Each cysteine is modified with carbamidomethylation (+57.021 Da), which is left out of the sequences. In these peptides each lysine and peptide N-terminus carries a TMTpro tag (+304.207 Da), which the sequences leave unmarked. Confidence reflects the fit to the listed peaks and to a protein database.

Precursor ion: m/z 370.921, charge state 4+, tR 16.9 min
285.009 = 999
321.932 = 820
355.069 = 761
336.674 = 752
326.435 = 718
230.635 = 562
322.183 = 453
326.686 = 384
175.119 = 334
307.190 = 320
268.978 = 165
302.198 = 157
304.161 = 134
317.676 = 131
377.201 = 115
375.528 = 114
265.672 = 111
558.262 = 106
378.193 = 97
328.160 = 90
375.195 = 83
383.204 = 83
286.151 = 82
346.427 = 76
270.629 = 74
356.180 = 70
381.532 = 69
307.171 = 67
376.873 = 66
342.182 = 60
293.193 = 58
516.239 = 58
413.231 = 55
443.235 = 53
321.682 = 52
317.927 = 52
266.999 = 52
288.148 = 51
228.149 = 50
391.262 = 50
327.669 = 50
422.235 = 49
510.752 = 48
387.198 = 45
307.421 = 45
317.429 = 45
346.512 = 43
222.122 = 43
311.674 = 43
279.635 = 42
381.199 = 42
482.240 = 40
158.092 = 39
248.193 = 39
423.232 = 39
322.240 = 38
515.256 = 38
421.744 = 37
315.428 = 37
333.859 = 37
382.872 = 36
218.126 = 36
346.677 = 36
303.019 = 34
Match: S[Phospho]RT[Phospho]PDRER
Estimated probability: 99%
Elemental formula: C47[13C]7H96N18[15N]2O24P2
Calculated monoisotopic mass: 1479.6557 Da
Intensity explained: 29%
Cleavages seen: 5 of 7
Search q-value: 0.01
Protein match: Probable ATP-dependent RNA helicase DDX23 (DDX23, Q9BUQ8)
Protein positions: 23-30
Taxon: Homo sapiens
Fragment assignments: 175.119 y1 +R; 304.161 y2 +E; 230.635 y3(2+) +R; 288.148 y4(2+) +D; 336.674 y5(2+) +P; 158.092 y1-NH3; 286.151 y2-H2O; 443.235 y3-NH3; 222.122 y3-NH3(2+); 558.262 y4-NH3; 279.635 y4-NH3(2+); 327.669 y5-H2O(2+); 328.160 y5-NH3(2+); 378.193 y6-H3PO4(2+); 265.672 b2-H3PO4(2+); 356.180 b3-H3PO4(2+); 346.427 p-H3PO4(4+); 346.677 p-H3PO4(4+) isotope

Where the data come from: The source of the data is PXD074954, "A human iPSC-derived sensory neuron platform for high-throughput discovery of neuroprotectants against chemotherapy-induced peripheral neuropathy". The sample was taken from Homo sapiens. Recorded for this sample: run type: fraction series; extract: Fe-NTA phosphopeptide enrichment; fraction: 17. For digestion, trypsin was used. Measured on Orbitrap Ascend (HCD).